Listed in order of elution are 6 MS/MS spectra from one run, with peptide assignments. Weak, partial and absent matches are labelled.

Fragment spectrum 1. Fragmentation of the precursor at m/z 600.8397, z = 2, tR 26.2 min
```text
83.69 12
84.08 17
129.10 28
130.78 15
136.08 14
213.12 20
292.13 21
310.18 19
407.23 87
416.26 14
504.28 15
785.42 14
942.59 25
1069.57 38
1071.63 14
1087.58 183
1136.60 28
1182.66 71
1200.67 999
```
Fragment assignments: 416.26 -> y3 +QRL, 942.59 -> y7, 1071.63 -> y8 +E, 785.42 -> b6, 1069.57 -> b8 +QR, 1200.67 -> parent, 84.08 -> immonium K-NH3
Candidate: EEIKREQRL 65%; alternatively EEKREIQRI 20%
Measured neutral mass: 1199.665 Da

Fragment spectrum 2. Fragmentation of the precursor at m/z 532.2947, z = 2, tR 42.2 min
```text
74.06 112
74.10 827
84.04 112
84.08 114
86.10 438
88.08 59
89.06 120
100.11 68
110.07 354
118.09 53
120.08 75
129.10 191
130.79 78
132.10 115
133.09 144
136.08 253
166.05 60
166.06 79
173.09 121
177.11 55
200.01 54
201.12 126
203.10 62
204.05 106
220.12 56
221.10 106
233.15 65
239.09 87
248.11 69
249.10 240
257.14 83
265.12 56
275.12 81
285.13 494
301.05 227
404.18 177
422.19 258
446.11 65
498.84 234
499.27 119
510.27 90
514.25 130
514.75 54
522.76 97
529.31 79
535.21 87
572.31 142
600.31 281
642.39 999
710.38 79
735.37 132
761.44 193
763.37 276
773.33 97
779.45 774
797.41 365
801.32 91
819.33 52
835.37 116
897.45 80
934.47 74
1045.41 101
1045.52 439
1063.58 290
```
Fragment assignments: 132.10 -> y1 +L, 642.39 -> y6, 779.45 -> y7 +H, 285.13 -> b2 +FH, 422.19 -> b3 +H, 761.44 -> y7-H2O, 404.18 -> b3-H2O, 257.14 -> a2, 1063.58 -> parent, 86.10 -> immonium L/I, 110.07 -> immonium H, 120.08 -> immonium F
Candidate: FHHPSAVRL 90%
Modifications: none
Error: +2.4 ppm
Share of listed intensity explained: 38%
Protein match: Forkhead box protein N2 (FOXN2, P32314)
Species: Homo sapiens
Measured neutral mass: 1062.575 Da

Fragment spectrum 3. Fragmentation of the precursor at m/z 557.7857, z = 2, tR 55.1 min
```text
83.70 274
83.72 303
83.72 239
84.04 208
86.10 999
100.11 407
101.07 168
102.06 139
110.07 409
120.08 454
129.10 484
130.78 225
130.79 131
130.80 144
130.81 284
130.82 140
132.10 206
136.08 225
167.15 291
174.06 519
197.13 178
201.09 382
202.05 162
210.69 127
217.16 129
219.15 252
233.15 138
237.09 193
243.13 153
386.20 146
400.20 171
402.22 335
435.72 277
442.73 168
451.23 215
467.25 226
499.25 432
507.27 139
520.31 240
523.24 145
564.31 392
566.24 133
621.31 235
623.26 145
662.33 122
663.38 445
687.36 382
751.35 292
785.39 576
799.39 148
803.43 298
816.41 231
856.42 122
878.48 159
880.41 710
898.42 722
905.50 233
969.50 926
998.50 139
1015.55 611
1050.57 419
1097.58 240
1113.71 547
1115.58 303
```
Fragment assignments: 132.10 -> y1 +L, 233.15 -> y2 +T, 507.27 -> b4, 621.31 -> b5 +N, 751.35 -> b6-NH3, 84.04 -> immonium Q-NH3, 86.10 -> immonium L/I, 101.07 -> immonium Q, 110.07 -> immonium H, 120.08 -> immonium F
Candidate: HQLQNFNTL 75%; alternatively RM[Oxidation]FDGKFVV 10%
Measured neutral mass: 1113.557 Da

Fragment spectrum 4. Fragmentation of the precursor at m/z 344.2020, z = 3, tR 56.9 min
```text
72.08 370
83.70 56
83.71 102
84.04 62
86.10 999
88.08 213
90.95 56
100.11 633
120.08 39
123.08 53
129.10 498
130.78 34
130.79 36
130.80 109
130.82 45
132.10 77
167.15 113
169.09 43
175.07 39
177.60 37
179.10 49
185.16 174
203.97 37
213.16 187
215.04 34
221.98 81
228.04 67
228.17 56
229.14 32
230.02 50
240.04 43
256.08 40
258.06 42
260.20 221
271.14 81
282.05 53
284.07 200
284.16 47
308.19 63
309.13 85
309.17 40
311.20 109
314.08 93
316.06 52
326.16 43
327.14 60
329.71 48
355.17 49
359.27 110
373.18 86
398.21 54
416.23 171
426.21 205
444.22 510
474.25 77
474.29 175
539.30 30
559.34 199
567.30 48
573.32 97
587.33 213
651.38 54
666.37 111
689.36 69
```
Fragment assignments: 132.10 -> y1 +L, 260.20 -> y2 +K, 359.27 -> y3 +V, 474.29 -> y4 +D, 329.71 -> y6++ +AL, 373.18 -> b3 +ERS, 444.22 -> b4 +A, 355.17 -> b3-H2O, 426.21 -> b4-H2O, 539.30 -> b5-H2O, 416.23 -> a4, 72.08 -> immonium V, 84.04 -> immonium E-H2O, 86.10 -> immonium L/I
Candidate: ERSALDVKL 99%
Modifications: none
Error: +2.2 ppm
Share of listed intensity explained: 39%
Protein match: Rac GTPase-activating protein 1 (RACGAP1, Q9H0H5)
Species: Homo sapiens
Measured neutral mass: 1029.584 Da

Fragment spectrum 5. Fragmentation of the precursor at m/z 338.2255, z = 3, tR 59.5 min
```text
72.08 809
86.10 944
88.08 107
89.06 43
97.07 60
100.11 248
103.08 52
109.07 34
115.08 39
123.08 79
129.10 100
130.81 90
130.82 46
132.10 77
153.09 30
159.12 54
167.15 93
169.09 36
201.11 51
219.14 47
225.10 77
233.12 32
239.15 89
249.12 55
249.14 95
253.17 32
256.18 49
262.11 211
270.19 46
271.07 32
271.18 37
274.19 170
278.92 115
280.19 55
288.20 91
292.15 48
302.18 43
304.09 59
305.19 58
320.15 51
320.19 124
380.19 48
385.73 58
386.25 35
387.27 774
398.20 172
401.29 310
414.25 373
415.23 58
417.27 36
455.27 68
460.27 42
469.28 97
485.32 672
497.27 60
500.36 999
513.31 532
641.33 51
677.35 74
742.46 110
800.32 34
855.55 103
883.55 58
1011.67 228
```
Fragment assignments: 132.10 -> y1 +L, 288.20 -> y2 +R, 387.27 -> y3 +V, 500.36 -> y4 +I, 270.19 -> b2 +LR, 414.25 -> b4 +SG, 513.31 -> b5 +V, 271.18 -> y2-NH3, 253.17 -> b2-NH3, 386.25 -> a4, 485.32 -> a5, 256.18 -> VR internal, 72.08 -> immonium V, 86.10 -> immonium L/I
Candidate: LRSGVIVRL 99%
Modifications: none
Error: -0.6 ppm
Share of listed intensity explained: 57%
Protein match: Nuclear pore complex protein Nup205 (NUP205, Q92621)
Species: Homo sapiens
Measured neutral mass: 1011.655 Da

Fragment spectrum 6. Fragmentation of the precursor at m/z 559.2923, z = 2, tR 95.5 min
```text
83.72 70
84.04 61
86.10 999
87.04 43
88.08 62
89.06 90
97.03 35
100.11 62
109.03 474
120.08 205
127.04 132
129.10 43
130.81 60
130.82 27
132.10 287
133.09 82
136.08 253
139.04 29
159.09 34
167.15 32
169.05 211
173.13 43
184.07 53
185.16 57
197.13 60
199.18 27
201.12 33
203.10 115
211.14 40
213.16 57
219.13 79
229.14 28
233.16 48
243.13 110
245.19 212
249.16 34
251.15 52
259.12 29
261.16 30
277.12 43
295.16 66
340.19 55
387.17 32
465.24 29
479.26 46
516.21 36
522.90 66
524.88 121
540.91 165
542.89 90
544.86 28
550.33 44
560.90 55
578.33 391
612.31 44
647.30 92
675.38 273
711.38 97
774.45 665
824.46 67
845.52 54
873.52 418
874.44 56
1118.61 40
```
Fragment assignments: 132.10 -> y1 +L, 219.13 -> y2 +S, 243.13 -> b2 +EI, 340.19 -> b3 +P, 201.12 -> y2-H2O, 647.30 -> y6-H2O, 84.04 -> immonium E-H2O, 86.10 -> immonium L/I, 120.08 -> immonium F
Candidate: EIPIDPSFSL 60%
Measured neutral mass: 1116.570 Da

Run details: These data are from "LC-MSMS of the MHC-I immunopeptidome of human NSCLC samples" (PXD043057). Material from Homo sapiens was analysed. The sample: material: lung tumor tissue; clinical group: non-small cell lung carcinoma; extract: MHC class I immunoprecipitation (W6/32), eluted peptides. The peptides were analyzed without enzymatic digestion. MS/MS acquired on orbitrap.